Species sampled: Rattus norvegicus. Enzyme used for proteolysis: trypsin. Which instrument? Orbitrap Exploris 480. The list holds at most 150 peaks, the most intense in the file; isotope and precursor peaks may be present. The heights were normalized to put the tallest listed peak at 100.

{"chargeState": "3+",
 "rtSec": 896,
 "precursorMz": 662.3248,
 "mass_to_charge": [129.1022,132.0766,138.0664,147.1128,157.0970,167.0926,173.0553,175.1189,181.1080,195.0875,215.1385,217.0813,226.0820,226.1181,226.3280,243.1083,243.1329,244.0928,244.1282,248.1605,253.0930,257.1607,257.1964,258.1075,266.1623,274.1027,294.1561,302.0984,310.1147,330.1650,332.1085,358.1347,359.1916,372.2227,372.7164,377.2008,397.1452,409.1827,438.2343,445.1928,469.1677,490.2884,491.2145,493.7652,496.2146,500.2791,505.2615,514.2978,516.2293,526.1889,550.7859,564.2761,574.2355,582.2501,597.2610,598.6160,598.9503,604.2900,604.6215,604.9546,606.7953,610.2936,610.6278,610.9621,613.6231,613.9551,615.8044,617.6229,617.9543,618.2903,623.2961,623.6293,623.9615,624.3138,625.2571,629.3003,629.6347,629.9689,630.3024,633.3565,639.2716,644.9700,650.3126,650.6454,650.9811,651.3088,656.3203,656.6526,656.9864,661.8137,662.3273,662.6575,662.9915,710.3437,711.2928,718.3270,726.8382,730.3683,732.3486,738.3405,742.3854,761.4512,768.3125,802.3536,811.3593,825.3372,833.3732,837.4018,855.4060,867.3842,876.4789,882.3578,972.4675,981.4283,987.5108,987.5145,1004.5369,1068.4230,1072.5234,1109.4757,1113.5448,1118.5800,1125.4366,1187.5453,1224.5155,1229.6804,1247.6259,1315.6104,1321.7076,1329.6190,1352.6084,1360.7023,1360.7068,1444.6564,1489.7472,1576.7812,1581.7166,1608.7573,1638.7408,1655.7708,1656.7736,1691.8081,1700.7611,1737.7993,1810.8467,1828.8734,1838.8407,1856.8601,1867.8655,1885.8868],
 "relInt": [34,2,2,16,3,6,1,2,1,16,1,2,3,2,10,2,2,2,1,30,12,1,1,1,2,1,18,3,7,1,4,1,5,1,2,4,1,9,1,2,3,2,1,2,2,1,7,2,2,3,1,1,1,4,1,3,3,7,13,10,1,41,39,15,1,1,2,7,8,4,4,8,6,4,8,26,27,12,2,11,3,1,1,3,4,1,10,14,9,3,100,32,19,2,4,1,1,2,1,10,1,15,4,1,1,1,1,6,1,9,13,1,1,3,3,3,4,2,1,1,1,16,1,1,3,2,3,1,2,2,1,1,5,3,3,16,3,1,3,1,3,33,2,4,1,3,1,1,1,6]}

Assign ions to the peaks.
prec+++ = 662.3273, y(15)+++ = 610.2936, y(15)+++ 13C = 610.6278, a(2) = 129.1022, y(14) = 1691.8081, prec+++ 13C = 662.6575, y(2) = 248.1605, y(16)+++ 13C = 629.6347, y(16)+++ = 629.3003, prec+++ 13C2 = 662.9915, b(3) = 294.1561, y(1) = 147.1128, y(9) = 1118.5800, y(13) = 1576.7812, int(GH) = 195.0875, y(6) = 761.4512, y(15)+++ 13C2 = 610.9621, prec-NH3+++ = 656.6526, y(7) = 876.4789, y(16)+++ 13C2 = 629.9689, int(HD) = 253.0930, y(5) = 633.3565, b(7) = 738.3405, prec-H2O+++ = 656.3203, b(4) = 409.1827, b(8) = 867.3842, prec-NH3+++ 13C = 656.9864, b(6) = 625.2571, int(GHD) = 310.1147, y(4) = 505.2615, y(14)-H2O++ = 837.4018, y(16) = 1885.8868, int(GH-CO) = 167.0926, y(11) = 1360.7068, y(3)-H2O = 359.1916, y(8) = 1004.5369, b(15) = 1737.7993, y(3) = 377.2008, int(DSE) = 332.1085, y(10)++ = 624.3138, int(HDSE) = 469.1677, y(10) = 1247.6259, y(12) = 1489.7472, y(8)-NH3 = 987.5108, b(11) = 1224.5155, int(EN-H2O) = 226.0820, y(15) = 1828.8734, b(2) = 157.0970, b(9) = 981.4283, b(5) = 496.2146, int(EN) = 244.0928, int(EL) = 243.1329, a(3) = 266.1623, a(7) = 710.3437, int(SE) = 217.0813, y(16)+++ 13C3 = 630.3024, int(NQ) = 243.1083, int(KKQE) = 514.2978, int(DSEL) = 445.1928, y(6)-NH3++ = 372.7164, y(8)-H2O++ = 493.7652, y(10)-NH3++ = 615.8044, b(14) = 1608.7573, y(6)-H2O++ = 372.2227, y(15)-H2O = 1810.8467, b(10) = 1109.4757, b(16) = 1838.8407, y(4)-H2O++ = 244.1282, b(13)-NH3++ = 732.3486, int(NQD) = 358.1347, b(9)++ = 491.2145, int(QE) = 258.1075, a(6) = 597.2610, y(9)-H2O++ = 550.7859, y(16)-H2O = 1867.8655, int(GHDS) = 397.1452, int(EL-CO) = 215.1385, int(KQ) = 257.1607, int(SEL) = 330.1650, b(12) = 1352.6084, int(KK) = 257.1964, int(QDKK) = 500.2791

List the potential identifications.
VGHDSELENQDKKQETK
Reliability: secure